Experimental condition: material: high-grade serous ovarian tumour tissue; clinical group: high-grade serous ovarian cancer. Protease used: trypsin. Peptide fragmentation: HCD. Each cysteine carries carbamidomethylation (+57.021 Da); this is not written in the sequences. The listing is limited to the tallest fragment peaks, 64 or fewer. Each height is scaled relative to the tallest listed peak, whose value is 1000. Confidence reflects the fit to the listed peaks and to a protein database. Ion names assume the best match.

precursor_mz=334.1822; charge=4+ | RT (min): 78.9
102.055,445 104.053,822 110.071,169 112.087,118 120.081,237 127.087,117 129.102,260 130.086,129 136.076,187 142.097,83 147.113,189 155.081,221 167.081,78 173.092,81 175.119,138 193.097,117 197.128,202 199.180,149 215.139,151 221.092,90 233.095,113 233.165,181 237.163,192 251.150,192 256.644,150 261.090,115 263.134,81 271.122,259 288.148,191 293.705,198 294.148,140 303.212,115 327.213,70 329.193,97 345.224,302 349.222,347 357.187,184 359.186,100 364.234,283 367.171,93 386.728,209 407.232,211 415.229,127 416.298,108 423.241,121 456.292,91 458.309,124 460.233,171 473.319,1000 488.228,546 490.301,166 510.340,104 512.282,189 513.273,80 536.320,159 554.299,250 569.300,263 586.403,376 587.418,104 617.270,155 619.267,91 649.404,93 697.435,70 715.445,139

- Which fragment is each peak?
  102.06 (imm(E)), 104.05 (imm(M)), 112.09 (imm(R-NH3)), 129.10 (y1-H2O), 130.09 (y1-NH3), 147.11 (y1), 233.10 (int(EM-CO)), 237.16 (y4++), 261.09 (int(EM)), 271.12 (b2-NH3), 288.15 (b2), 293.71 (y5++), 303.21 (y2), 327.21 (int(GLR)), 349.22 (y6-H2O++), 357.19 (int(RAE)), 359.19 (b3), 415.23 (y7-NH3++), 416.30 (y3), 456.29 (y4-NH3), 460.23 (a4), 473.32 (y4), 488.23 (b4), 586.40 (y5), 619.27 (b5), 697.44 (y6-H2O), 715.45 (y6)

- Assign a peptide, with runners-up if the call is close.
  - MRAEMELGLRK, probability 0.99

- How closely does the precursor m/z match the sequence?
  From the calculated m/z, 334.1824, an error of -0.7 ppm follows.

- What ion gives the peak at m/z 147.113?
  Peak m/z 147.113 -> y1: the last residue (K), charge 1+.